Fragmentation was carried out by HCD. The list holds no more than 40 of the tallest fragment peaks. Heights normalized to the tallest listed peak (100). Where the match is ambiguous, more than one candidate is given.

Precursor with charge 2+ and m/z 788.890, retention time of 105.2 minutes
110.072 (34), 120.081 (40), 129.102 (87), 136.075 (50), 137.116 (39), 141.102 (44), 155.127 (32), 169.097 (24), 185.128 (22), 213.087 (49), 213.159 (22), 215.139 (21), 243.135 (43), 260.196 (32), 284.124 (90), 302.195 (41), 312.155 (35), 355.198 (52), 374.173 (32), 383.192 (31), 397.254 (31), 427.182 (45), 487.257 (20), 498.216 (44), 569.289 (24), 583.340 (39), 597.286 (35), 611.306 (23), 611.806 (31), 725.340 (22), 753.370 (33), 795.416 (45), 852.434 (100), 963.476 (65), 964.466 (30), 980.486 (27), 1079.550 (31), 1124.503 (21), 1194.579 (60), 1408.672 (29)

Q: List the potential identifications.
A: APDVDVQGPDWHLK
Assignment confidence: 0.99

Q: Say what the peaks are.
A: 110.072 [imm(H)], 129.102 [y1-18], 141.102 [a2], 169.097 [b2], 213.087 [int(PD)], 260.196 [y2], 284.124 [b3], 312.155 [int(PDV)], 355.198 [a4], 383.192 [b4], 397.254 [y3], 427.182 [int(PDVD)], 498.216 [b5], 569.289 [a6], 583.340 [y4], 597.286 [b6], 725.340 [b7], 753.370 [y13(2+)], 795.416 [y6], 852.434 [y7], 963.476 [y8-17], 980.486 [y8], 1079.550 [y9], 1194.579 [y10], 1408.672 [y12]

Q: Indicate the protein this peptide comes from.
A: Neuroblast differentiation-associated protein AHNAK (AHNAK, Q09666), residues 3136 to 3149.